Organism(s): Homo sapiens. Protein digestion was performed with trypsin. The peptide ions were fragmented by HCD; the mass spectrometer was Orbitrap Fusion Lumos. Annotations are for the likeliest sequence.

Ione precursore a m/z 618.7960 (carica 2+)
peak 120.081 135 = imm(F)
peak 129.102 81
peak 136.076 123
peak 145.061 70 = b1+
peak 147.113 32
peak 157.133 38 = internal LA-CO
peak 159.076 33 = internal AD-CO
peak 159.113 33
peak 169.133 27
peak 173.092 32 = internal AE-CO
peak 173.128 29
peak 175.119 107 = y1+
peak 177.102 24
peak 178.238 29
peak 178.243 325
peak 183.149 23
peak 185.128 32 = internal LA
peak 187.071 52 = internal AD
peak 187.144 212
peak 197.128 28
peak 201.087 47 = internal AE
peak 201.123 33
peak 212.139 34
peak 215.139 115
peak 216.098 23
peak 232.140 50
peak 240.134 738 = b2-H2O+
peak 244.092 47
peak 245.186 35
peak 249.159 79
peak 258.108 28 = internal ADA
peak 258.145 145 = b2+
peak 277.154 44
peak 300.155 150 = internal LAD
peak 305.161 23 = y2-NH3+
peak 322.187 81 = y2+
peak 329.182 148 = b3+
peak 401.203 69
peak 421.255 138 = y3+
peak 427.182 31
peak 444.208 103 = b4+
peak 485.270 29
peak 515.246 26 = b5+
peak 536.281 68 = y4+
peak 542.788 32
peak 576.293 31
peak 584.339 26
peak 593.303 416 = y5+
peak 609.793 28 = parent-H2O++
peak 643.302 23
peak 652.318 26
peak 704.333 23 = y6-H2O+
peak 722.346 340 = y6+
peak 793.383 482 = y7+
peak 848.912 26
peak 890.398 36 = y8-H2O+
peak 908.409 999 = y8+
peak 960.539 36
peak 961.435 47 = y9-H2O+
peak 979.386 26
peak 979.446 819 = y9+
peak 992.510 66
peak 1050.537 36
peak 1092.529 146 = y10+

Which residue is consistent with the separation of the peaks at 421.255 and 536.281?
The observed gap, 115.026, agrees with the residue mass of aspartate (D), 115.027.

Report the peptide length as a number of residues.
Residues: 11.

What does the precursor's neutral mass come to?
M = (m/z − 1.00728) × 2 = 1235.577 Da.

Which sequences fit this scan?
{"(+43.01)-TLADAEGDVFR": "90%"}

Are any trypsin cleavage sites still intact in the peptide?
Count: 0.

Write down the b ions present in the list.
b1, b2, b3, b4 and b5.